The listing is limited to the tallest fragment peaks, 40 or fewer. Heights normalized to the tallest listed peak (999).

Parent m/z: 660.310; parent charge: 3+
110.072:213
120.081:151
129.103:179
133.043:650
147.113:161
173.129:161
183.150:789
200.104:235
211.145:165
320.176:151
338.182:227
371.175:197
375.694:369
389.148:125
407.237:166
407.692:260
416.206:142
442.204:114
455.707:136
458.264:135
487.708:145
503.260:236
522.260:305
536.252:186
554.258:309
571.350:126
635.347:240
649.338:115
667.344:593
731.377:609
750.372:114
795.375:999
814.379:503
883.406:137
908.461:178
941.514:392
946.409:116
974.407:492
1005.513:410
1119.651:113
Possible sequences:
1. SLHSELM[Oxidation]C[Carbamidomethyl]PIC[Carbamidomethyl]LDM[Oxidation]LK, almost certain, 99%
Chemical formula: C82H139N21O27S4
Monoisotopic mass: 1977.9032 Da
Backbone bonds with an ion: 11 of 15
Observed mass: 1977.908 Da
Residues the ladder does not order: S1-H3, S4-E5, M14-L15
Matched peaks:
m/z 147.11: y1
m/z 407.24: y3
m/z 522.26: y4
m/z 635.35: y5
m/z 795.38: y6
m/z 908.46: y7
m/z 1005.51: y8
m/z 503.26: y8^2
m/z 338.18: b3
m/z 554.26: b5
m/z 667.34: b6
m/z 814.38: b7
m/z 407.69: b7^2
m/z 974.41: b8
m/z 487.71: b8^2
m/z 129.10: y1-H2O
m/z 458.26: y4-CH4SO
m/z 571.35: y5-CH4SO
m/z 731.38: y6-CH4SO
m/z 941.51: y8-CH4SO
m/z 320.18: b3-H2O
m/z 536.25: b5-H2O
m/z 649.34: b6-H2O
m/z 173.13: a2
m/z 946.41: a8
m/z 183.15: int PI-CO
m/z 211.15: int PI
m/z 371.18: int C[Carbamidomethyl]PI
m/z 389.15: int C[Carbamidomethyl]LD
m/z 110.07: imm H
m/z 133.04: imm C(cam)

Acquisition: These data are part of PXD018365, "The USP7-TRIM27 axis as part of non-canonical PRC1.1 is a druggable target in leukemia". Organism: Homo sapiens. Digestion: trypsin. Acquisition details: instrument Q Exactive, fragmentation HCD.